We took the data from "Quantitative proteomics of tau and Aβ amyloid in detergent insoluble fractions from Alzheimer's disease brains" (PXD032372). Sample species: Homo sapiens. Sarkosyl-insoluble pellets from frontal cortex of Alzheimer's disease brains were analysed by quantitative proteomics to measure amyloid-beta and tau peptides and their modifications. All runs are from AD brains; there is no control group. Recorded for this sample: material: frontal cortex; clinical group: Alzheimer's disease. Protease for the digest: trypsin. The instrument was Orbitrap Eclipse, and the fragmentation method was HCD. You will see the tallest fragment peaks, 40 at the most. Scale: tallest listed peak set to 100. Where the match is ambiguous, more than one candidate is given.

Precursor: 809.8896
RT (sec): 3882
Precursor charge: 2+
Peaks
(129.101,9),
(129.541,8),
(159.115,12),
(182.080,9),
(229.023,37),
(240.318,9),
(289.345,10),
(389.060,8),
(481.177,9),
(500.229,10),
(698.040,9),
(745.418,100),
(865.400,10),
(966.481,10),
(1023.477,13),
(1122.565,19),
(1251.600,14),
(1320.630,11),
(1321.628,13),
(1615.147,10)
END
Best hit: GGLDVTHGQTGVESVY, probability 0.90
Precursor error: +0.7 ppm
Backbone bonds with an ion: 6 of 15
Protein's organism: Homo sapiens
Specificity: one end was not made by the enzyme
Order taken from the database: G1-Q9, S14-V15
Ion assignments: 182.080 (y1), 865.400 (b9), 966.481 (b10), 1023.477 (b11), 1122.565 (b12), 1251.600 (b13), 1320.630 (b14-18), 1321.628 (b14-17)